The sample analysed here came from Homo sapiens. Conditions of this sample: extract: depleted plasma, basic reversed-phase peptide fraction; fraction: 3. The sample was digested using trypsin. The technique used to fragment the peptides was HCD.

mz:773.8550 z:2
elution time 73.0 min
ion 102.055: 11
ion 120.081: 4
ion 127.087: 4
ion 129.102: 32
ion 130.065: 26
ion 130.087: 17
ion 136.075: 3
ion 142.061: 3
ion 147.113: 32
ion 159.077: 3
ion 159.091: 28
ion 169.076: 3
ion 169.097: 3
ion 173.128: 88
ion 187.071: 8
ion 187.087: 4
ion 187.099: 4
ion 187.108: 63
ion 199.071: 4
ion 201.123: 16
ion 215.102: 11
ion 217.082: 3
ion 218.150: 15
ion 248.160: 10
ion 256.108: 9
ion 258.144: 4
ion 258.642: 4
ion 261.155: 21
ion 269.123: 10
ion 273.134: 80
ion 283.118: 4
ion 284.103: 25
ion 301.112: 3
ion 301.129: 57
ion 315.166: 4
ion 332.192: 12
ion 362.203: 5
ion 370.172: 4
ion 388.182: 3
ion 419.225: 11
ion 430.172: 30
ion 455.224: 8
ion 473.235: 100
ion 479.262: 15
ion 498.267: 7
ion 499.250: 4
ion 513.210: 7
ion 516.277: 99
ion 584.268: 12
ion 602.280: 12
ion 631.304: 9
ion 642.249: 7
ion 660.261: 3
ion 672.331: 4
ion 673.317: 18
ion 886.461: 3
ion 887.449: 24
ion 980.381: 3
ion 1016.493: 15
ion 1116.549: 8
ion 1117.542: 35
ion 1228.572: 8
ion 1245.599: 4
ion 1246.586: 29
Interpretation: NWETEITAQ(deam)PDGGK [99%]
Modifications: deamidation on Q9
Calculated monoisotopic mass: 1545.6947 Da
Source protein: Tetranectin (CLEC3B, P05452)
Protein positions: 156-169
Observed mass: 1545.695 Da
Order not fixed by the main ion series: N1-W2, I6-T7, P10-D11
Marked peaks:
ion 102.055: 11 Imm-E
ion 120.081: 4 ?
ion 127.087: 4 ?
ion 129.102: 32 y1-H2O
ion 130.065: 26 ?
ion 130.087: 17 y1-NH3
ion 136.075: 3 ?
ion 142.061: 3 ?
ion 147.113: 32 y1
ion 159.077: 3 ?
ion 159.091: 28 Imm-W
ion 169.076: 3 ?
ion 169.097: 3 ?
ion 173.128: 88 ?
ion 187.071: 8 ?
ion 187.087: 4 ?
ion 187.099: 4 ?
ion 187.108: 63 y2-NH3
ion 199.071: 4 ?
ion 201.123: 16 ?
ion 215.102: 11 ?
ion 217.082: 3 ?
ion 218.150: 15 ?
ion 248.160: 10 ?
ion 256.108: 9 ?
ion 258.144: 4 ?
ion 258.642: 4 ?
ion 261.155: 21 y3
ion 269.123: 10 ?
ion 273.134: 80 a2
ion 283.118: 4 b2-H2O
ion 284.103: 25 b2-NH3
ion 301.112: 3 ?
ion 301.129: 57 b2
ion 315.166: 4 ?
ion 332.192: 12 ?
ion 362.203: 5 ?
ion 370.172: 4 ?
ion 388.182: 3 ?
ion 419.225: 11 ?
ion 430.172: 30 b3
ion 455.224: 8 y5-H2O
ion 473.235: 100 y5
ion 479.262: 15 ?
ion 498.267: 7 ?
ion 499.250: 4 ?
ion 513.210: 7 b4-H2O
ion 516.277: 99 ?
ion 584.268: 12 y6-H2O
ion 602.280: 12 y6
ion 631.304: 9 ?
ion 642.249: 7 b5-H2O
ion 660.261: 3 b5
ion 672.331: 4 ?
ion 673.317: 18 y7
ion 886.461: 3 ?
ion 887.449: 24 y9
ion 980.381: 3 ?
ion 1016.493: 15 y10
ion 1116.549: 8 ?
ion 1117.542: 35 y11
ion 1228.572: 8 y12-H2O
ion 1245.599: 4 ?
ion 1246.586: 29 y12